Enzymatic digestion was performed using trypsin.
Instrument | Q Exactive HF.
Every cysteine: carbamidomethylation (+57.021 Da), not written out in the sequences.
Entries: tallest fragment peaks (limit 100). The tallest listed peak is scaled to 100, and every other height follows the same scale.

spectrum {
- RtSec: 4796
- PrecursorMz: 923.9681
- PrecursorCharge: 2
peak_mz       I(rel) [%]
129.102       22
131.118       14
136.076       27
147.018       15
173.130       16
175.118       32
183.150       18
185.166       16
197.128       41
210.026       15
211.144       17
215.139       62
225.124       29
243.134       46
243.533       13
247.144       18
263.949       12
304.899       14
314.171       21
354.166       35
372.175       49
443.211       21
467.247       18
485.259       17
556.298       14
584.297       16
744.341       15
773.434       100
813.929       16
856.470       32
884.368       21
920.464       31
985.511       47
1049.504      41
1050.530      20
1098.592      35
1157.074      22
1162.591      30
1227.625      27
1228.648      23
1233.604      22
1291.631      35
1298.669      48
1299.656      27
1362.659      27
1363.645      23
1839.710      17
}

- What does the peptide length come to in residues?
  Residues: 16.

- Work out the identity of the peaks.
  175.118 (y1 +R), 773.434 (y7), 920.464 (y8 +M[Oxidation]), 1049.504 (y9 +E), 1162.591 (y10 +I), 1291.631 (y11 +E), 1362.659 (y12 +A), 243.134 (b2 +EI), 372.175 (b3 +E), 485.259 (b4 +L), 556.298 (b5 +A), 856.470 (y8-CH4SO), 985.511 (y9-CH4SO), 1098.592 (y10-CH4SO), 1298.669 (y12-CH4SO), 225.124 (b2-H2O), 354.166 (b3-H2O), 467.247 (b4-H2O), 215.139 (a2), 314.171 (int. ELA), 443.211 (int. ELAE)

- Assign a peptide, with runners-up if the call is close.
  EIELAEIEM[Oxidation]PGLMSIR
Match probability: 99%